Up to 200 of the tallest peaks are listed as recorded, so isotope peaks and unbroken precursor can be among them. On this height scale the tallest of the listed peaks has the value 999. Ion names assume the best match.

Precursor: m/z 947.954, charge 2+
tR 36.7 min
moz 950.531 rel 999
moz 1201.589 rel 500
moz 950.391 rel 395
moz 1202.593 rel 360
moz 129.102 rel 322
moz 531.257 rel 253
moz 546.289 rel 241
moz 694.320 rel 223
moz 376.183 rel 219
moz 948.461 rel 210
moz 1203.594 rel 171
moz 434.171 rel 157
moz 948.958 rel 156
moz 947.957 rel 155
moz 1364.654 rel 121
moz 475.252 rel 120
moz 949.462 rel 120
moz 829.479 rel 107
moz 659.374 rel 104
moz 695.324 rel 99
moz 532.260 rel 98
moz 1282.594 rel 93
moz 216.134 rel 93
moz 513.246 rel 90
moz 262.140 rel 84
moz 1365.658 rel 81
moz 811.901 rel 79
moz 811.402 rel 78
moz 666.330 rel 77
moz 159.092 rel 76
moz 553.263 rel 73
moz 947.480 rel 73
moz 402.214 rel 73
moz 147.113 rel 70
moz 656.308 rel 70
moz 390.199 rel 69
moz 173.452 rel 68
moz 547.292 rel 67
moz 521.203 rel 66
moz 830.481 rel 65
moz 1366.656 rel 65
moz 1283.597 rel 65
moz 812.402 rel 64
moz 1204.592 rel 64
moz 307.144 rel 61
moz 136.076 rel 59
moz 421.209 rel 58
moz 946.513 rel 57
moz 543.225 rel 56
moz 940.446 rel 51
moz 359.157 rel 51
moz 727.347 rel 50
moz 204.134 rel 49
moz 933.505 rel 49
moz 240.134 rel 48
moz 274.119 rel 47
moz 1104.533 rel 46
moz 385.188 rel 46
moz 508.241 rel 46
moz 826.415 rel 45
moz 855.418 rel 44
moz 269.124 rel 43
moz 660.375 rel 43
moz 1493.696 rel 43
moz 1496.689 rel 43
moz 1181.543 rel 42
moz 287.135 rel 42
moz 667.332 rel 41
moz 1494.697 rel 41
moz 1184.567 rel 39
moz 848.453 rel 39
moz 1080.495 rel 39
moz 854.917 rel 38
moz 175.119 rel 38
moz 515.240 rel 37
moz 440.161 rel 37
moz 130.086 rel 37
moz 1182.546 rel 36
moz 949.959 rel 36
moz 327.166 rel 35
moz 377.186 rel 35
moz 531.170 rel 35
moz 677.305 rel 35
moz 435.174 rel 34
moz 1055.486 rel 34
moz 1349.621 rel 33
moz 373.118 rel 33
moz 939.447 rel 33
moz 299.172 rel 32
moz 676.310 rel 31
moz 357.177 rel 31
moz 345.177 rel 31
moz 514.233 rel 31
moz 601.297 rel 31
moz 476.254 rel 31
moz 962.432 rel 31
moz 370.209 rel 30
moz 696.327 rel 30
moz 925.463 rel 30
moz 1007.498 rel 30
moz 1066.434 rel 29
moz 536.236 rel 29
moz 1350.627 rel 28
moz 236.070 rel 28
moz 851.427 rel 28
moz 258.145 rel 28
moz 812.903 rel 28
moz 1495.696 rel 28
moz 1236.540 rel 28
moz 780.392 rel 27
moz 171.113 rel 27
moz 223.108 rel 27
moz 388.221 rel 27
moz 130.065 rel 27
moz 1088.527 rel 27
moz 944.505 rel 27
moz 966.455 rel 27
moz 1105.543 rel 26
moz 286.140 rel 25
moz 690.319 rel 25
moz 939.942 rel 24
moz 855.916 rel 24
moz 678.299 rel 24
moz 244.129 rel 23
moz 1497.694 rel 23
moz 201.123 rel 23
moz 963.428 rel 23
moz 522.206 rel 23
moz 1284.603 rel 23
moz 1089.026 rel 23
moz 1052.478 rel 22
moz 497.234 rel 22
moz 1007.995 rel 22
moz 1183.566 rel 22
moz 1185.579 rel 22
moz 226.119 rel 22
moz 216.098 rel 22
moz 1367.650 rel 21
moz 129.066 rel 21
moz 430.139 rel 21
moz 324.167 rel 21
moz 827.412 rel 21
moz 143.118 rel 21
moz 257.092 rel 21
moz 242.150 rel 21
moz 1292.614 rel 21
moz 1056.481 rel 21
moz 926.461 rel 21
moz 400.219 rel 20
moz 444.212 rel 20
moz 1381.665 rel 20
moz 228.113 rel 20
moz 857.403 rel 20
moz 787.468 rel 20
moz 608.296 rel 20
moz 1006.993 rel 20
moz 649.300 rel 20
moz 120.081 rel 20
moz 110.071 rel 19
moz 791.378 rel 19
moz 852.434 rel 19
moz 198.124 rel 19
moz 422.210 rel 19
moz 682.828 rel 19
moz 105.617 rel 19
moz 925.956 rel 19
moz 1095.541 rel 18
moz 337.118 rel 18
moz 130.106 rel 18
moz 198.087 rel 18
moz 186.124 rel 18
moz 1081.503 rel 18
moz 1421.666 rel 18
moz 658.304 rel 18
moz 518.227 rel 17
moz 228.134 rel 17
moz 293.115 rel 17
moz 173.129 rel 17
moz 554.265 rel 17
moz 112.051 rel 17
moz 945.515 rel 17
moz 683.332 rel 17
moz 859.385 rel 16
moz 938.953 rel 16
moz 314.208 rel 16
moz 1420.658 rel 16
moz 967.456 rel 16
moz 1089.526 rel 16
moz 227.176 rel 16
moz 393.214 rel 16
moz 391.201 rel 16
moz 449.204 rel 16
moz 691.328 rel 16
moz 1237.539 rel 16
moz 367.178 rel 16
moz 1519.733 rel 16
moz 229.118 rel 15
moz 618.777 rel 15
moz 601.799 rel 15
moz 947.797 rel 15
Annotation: {"147.113": "y1", "262.140": "y2", "376.183": "y3", "475.252": "y4", "546.289": "y5", "659.374": "y6", "829.479": "y8", "944.505": "y9", "1104.533": "y10", "1201.589": "y11", "601.297": "y11++", "1364.654": "y12", "682.828": "y12++", "1493.696": "y13", "811.402": "y14++", "854.917": "y15++", "274.119": "b2", "402.214": "b3", "531.257": "b4", "694.320": "b5", "791.378": "b6", "1066.434": "b8", "1236.540": "b10", "618.777": "b10++", "1349.621": "b11", "1420.658": "b12", "1519.733": "b13", "129.102": "y1-H2O", "130.086": "y1-NH3", "244.129": "y2-H2O", "359.157": "y3-NH3", "1184.567": "y11-NH3", "385.188": "b3-NH3", "513.246": "b4-H2O", "514.233": "b4-NH3", "676.310": "b5-H2O", "666.330": "a5", "938.953": "p-H2O++", "939.447": "p-NH3++", "947.957": "p++", "143.118": "internal GI-CO", "171.113": "internal GI", "198.124": "internal SK-H2O", "216.134": "internal SK", "227.176": "internal II", "240.134": "internal KE-H2O", "258.145": "internal KE", "286.140": "internal DGI", "293.115": "internal EY", "327.166": "internal SKE-H2O", "345.177": "internal SKE", "373.118": "internal PC[Carbamidomethyl]D", "421.209": "internal KEY", "430.139": "internal PC[Carbamidomethyl]DG", "508.241": "internal SKEY", "543.225": "internal PC[Carbamidomethyl]DGI", "656.308": "internal PC[Carbamidomethyl]DGII", "136.076": "imm Y", "159.092": "imm W", "130.106": "y1-H2O M+1", "377.186": "y3 M+1", "422.210": "internal KEY M+1", "476.254": "y4 M+1", "532.260": "b4 M+1", "547.292": "y5 M+1", "601.799": "y11++ M+1", "660.375": "y6 M+1", "667.332": "a5 M+1", "683.332": "y12++ M+1", "695.324": "b5 M+1", "696.327": "b5 M+2", "811.901": "y14++ M+1", "812.402": "y14++ M+2", "812.903": "y14++ M+3", "830.481": "y8 M+1", "855.418": "y15++ M+1", "855.916": "y15++ M+2", "939.942": "p-NH3++ M+1", "940.446": "p-NH3++ M+2", "945.515": "y9 M+1", "948.461": "p++ M+1", "948.958": "p++ M+2", "949.462": "p++ M+3", "1105.543": "y10 M+1", "1185.579": "y11-NH3 M+1", "1202.593": "y11 M+1", "1203.594": "y11 M+2", "1204.592": "y11 M+3", "1237.539": "b10 M+1", "1350.627": "b11 M+1", "1421.666": "b12 M+1"}
Matches:
1. WSKEYPC[Carbamidomethyl]DGIIAVNDK (prob. 99%)
Modifications: carbamidomethylation on C7; Formula: C84H127N21O27S; Intensity explained: 58%; Backbone bonds with an ion: 14 of 15; Observed mass: 1893.893 Da
Likely also present: NIATEHGGYSVFTGVGER [z=2] - y1 175.119, b2 228.134, b3 299.172, b4 400.219, y13 1365.658, y14 1494.697

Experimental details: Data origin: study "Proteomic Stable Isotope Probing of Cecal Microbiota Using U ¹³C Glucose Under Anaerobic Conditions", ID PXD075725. Proteins extracted from anaerobic cultures, FASP trypsin digestion (30 kDa filters), desalted; 1 µg peptides on XSelect CSH C18 nanoLC, 90 min gradient, Orbitrap Fusion DDA, HCD MS2 at 30,000 resolution, 5 m/z isolation window. Digestion enzyme: trypsin. For these measurements the instrument was Orbitrap Fusion Lumos and fragmentation was done by HCD.